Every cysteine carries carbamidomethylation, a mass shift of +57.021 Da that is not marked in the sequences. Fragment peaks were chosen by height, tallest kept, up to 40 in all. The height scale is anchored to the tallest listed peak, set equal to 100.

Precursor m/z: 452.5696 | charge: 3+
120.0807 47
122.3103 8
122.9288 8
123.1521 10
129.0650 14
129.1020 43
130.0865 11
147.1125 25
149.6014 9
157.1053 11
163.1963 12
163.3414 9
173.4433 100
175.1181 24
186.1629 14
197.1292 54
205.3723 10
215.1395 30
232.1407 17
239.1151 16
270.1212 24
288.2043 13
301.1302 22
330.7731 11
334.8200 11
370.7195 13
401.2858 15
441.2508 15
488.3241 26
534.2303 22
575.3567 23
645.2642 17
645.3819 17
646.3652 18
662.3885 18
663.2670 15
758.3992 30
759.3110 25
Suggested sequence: THPPSSSSSSIIR
P(correct): 0.99
Molecular formula: C56H94N18O21
Calculated monoisotopic mass: 1354.6841 Da
Precursor mass error: +2.1 ppm
Protein: Protein FAM117B (Fam117b, Q3U3E2)
Location: 200-212
Neutral mass: 1354.687 Da
Order not shown by the fragments: T1-H2, P3-S7
Ions assigned: 175.12 [y1], 288.20 [y2], 401.29 [y3], 488.32 [y4], 575.36 [y5], 662.39 [y6], 239.12 [b2]

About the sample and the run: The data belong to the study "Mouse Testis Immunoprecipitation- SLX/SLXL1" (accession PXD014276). The sample under study is from Mus musculus. Digest: trypsin. Which fragmentation method? HCD.